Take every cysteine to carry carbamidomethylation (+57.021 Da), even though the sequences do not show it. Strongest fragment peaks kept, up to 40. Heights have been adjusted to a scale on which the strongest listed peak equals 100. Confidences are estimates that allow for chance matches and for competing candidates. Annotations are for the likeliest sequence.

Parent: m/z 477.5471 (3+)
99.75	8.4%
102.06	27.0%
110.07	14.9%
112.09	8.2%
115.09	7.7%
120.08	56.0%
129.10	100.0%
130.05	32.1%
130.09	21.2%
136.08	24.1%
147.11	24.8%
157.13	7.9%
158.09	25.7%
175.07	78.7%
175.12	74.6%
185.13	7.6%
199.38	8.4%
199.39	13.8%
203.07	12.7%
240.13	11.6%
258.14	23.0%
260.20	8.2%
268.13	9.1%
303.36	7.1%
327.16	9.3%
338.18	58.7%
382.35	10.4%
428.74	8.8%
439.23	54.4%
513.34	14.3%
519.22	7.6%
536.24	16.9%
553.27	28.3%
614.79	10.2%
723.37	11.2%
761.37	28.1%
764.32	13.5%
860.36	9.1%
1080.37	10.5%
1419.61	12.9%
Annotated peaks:
175.07: a2
175.12: y1
338.18: y2
120.08: imm. F
439.23: y3
553.27: y4
102.06: imm. E
158.09: y1-NH3
136.08: imm. Y
536.24: y4-NH3
764.32: b6
203.07: b2
614.79: y9++
860.36: b7-H2O
112.09: imm. R-NH3
Sequences that fit:
#1 DSFREENNTYR, almost certain
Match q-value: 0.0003 | Measured neutral mass: 1429.619 Da | Residues whose order the peaks leave open: D1-S2, F3-E6

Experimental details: The analysed material came from Schistosoma mansoni. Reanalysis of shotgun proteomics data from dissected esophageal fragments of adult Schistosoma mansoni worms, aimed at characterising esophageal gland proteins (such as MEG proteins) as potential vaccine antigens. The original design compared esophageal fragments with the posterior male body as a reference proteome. Recorded for this sample: material: esophageal fragment of adult worm; time: adult, 45 days after mouse infection. Digestion enzyme: trypsin. Run on Q Exactive HF.